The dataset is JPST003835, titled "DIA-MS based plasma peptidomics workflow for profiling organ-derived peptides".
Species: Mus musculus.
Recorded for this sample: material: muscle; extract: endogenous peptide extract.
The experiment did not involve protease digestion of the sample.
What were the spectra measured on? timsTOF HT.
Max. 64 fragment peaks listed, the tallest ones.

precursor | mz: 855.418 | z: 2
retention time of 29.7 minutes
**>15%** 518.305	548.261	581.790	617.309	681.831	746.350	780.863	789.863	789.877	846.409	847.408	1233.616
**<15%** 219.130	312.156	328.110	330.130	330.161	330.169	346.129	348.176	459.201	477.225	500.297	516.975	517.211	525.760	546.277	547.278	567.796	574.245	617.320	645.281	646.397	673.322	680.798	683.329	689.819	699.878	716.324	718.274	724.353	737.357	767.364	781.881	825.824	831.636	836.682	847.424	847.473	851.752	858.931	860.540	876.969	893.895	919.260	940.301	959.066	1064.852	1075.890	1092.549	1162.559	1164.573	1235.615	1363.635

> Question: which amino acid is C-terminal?
L/I (leucine or isoleucine).

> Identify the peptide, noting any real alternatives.
- LSFGIKGGSDEAAEESL: 99%

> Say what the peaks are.
y2: 219.130
internal-AEE: 330.130
y3-H2O: 330.169
y3: 348.176
y4-H2O: 459.201
y4: 477.225
b5: 518.305
b11(2+): 546.277
y5: 548.261
b12(2+): 581.790
b13(2+): 617.309
b6: 646.397
b14-NH3(2+): 673.322
b14(2+): 681.831
b15-H2O(2+): 737.357
b15(2+): 746.350
b16-H2O(2+): 780.863
b16(2+): 789.863
precursor-H2O(2+): 846.409
b9: 847.473
b12: 1162.559
b13: 1233.616

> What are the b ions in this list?
b5, b6, b9, b11, b12, b13, b14, b15 and b16.

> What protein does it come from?
Svs2 protein (Semg1, Q3B802), residues 47 to 63 (not unique: other genes encoding it, 1).

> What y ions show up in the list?
y2, y3, y4 and y5.

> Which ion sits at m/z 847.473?
The peak at m/z 847.473 belongs to b9, i.e. the first 9 residues (LSFGIKGGS), charge 1+.